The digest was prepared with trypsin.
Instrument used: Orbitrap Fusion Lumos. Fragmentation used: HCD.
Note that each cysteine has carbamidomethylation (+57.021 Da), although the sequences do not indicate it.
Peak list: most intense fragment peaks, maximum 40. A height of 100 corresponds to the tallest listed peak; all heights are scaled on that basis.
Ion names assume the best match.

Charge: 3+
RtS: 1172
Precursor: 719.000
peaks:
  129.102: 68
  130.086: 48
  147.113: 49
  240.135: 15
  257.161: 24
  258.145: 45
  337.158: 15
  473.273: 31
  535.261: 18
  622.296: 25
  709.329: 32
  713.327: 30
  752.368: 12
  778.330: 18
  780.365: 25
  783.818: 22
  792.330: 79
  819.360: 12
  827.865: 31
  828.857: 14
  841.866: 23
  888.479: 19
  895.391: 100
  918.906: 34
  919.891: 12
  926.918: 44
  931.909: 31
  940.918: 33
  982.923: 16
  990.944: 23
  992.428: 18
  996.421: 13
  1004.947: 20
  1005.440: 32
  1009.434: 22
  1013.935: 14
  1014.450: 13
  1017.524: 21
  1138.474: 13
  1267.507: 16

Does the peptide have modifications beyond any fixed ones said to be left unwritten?
No reportable modification.

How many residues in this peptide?
It contains 18 residues.

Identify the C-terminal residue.
Lysine, K.

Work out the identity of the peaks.
147.11 y1 +K, 473.27 y4 +PTQ, 888.48 y7 +CRV, 1017.52 y8 +E, 535.26 b4, 622.30 b5 +S, 709.33 b6 +S, 780.37 b7 +A, 895.39 b8 +D, 1009.43 b9 +N, 1138.47 b10 +E, 1267.51 b11 +E, 792.33 b13^2+ +CR, 841.87 b14^2+ +V, 940.92 b16^2+ +PT, 1004.95 b17^2+ +Q, 129.10 y1-H2O, 130.09 y1-NH3, 257.16 y2-H2O, 258.15 y2-NH3, 990.94 y17-H2O^2+, 783.82 b13-NH3^2+, 931.91 b16-H2O^2+, 996.42 b17-NH3^2+, 752.37 a7, 713.33 prec-NH3^3+, 1005.44 b17^2+ M+1

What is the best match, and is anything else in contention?
RYTNSSADNEECRVPTQK
Confidence: high, 99%